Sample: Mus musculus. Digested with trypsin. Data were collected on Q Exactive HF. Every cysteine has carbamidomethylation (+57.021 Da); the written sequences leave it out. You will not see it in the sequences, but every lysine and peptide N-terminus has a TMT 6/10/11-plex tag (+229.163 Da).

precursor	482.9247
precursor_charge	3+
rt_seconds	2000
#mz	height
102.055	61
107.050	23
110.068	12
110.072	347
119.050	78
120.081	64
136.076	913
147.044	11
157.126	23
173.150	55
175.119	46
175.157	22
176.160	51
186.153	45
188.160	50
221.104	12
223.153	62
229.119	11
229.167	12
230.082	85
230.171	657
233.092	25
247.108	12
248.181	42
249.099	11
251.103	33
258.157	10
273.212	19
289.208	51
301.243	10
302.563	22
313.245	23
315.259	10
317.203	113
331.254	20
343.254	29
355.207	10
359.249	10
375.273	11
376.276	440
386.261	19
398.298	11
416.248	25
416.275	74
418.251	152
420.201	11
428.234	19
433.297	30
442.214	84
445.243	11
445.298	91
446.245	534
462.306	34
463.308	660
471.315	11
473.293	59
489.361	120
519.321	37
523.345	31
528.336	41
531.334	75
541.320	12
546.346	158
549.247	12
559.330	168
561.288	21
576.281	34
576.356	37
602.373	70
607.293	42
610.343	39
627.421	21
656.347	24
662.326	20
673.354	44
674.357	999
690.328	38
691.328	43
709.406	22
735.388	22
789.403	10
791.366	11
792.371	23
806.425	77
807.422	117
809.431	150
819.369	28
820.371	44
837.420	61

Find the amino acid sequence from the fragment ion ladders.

For the precursor at m/z 482.9247 in charge state 3+, the neutral mass is 1445.752 Da.

y series, reading in from the C-terminus, initial value water plus a proton (19.018):
y1 376.276: +357.258 = K(+229.16)
y2 463.308: +87.032 = S
y3 610.343: +147.035 = M(+15.99)
From: last y ion; to: whole peptide (MH+); difference: 836.42 = an unread stretch

b ladder, starting at 1.007 for a proton, read from the N-terminus:
b1 317.203: +316.196 = S with the terminal +229.16
b2 446.245: +129.042 = E
b3 559.330: +113.085 = L/I
b4 674.357: +115.027 = D
b5 837.420: +163.063 = Y
Taking water and the last b ion from MH+ leaves 591.33 = an unread stretch

SELDYM[+15.9949]SK is the matched peptide, and its calculated mass is 1445.748 Da. Note that the steps do not separate L from I.

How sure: 99%
Explained peaks: 376.276: y1 +K, 463.308: y2 +S, 610.343: y3 +M[+15.9949], 317.203: b1 +S, 446.245: b2 +E, 559.330: b3 +L, 674.357: b4 +D, 837.420: b5 +Y, 359.249: y1-NH3, 445.298: y2-H2O, 223.153: y2-H2O++, 546.346: y3-CH4SO, 709.406: y4-CH4SO, 428.234: b2-H2O, 541.320: b3-H2O, 656.347: b4-H2O, 289.208: a1, 418.251: a2, 531.334: a3, 229.119: int(LD), 102.055: immonium E, 136.076: immonium Y, 230.171: tag ion